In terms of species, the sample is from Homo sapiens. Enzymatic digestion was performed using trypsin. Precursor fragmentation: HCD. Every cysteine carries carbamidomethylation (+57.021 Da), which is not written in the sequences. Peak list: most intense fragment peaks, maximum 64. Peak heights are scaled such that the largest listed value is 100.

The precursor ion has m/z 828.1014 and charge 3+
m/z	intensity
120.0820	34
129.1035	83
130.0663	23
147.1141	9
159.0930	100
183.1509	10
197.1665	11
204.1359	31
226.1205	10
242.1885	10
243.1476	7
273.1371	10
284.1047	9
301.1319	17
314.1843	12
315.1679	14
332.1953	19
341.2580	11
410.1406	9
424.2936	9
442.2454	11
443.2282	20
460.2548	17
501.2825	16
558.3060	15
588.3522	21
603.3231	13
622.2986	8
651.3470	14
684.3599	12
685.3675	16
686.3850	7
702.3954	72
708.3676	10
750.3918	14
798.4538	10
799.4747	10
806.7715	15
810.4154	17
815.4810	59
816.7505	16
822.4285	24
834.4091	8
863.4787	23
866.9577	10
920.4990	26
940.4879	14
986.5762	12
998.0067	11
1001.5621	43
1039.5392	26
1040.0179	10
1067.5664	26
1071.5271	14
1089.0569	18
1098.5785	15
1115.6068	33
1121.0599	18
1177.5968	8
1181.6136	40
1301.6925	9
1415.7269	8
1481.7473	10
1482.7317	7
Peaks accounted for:
159.09: immonium W
129.10: y1-H2O
702.40: y6
815.48: y7
1001.56: y8
1181.61: b10
120.08: immonium F
1115.61: y9
204.14: y2
920.50: b8
1067.57: b9
822.43: prec-NH3+++
863.48: b7
588.35: y5
443.23: y4-NH3
332.20: y3
1089.06: y18-CH4SO++
1121.06: y18++
301.13: NW internal
810.42: y13++
460.25: y4
501.28: y8++
685.37: y6-NH3
1098.58: y9-NH3
806.77: prec-CH4SO+++
558.31: y9++
651.35: y10++
940.49: y15++
750.39: b6
1071.53: y17++
315.17: y3-NH3
603.32: b5
314.18: y3-H2O
998.01: y16++
442.25: y4-H2O
341.26: b3
273.14: NW-CO internal
1481.75: b12
798.45: y7-NH3
866.96: y14++
242.19: b2
708.37: y11++
799.47: b7-CH4SO
147.11: y1
1301.69: y10
424.29: b4-CH4SO
410.14: M[Oxidation]DF internal
1177.60: y19++
834.41: b13++
1415.73: y11
243.15: NK internal
Possible identities:
- KIVM[Oxidation]DFLGFNWNWINKQQGK: 99%
PTMs: oxidation on M4
Calculated mass: 2481.2627 Da
Bond coverage: 19 of 19
Species: Homo sapiens
Order not fixed by the main ion series: none